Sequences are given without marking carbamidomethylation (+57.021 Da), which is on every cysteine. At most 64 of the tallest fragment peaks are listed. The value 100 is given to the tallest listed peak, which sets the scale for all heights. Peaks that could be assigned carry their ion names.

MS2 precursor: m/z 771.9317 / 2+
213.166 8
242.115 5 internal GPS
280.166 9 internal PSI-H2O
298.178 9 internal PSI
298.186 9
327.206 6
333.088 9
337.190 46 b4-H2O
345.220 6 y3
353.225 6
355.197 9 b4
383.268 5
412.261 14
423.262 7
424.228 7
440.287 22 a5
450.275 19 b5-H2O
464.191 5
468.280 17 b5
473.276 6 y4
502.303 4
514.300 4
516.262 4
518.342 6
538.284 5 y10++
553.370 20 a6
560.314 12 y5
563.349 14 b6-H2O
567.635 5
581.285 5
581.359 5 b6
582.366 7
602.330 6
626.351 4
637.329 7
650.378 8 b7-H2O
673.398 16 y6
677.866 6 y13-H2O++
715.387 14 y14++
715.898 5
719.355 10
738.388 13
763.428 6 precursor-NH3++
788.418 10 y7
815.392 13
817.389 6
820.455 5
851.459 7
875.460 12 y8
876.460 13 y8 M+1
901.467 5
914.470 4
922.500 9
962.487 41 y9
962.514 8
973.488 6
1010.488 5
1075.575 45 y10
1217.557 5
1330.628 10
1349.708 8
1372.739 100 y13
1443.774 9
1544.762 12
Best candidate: IGPSILSSDLSQLGR
Probability: 0.99
Could also be: -
Molecular formula: C66H115N19O23; Theoretical neutral mass: 1541.8413 Da; Error: +4.9 ppm; Intensity explained: 64%; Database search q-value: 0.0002; Observed mass: 1541.849 Da; Order taken from the database: P3-S4, L13-R15

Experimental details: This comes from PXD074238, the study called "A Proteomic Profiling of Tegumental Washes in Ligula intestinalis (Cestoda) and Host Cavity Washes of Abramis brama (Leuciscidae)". The sample: extract: PBS wash with protease inhibitors. Protein digestion was performed with trypsin. The peptides were measured on timsTOF Pro.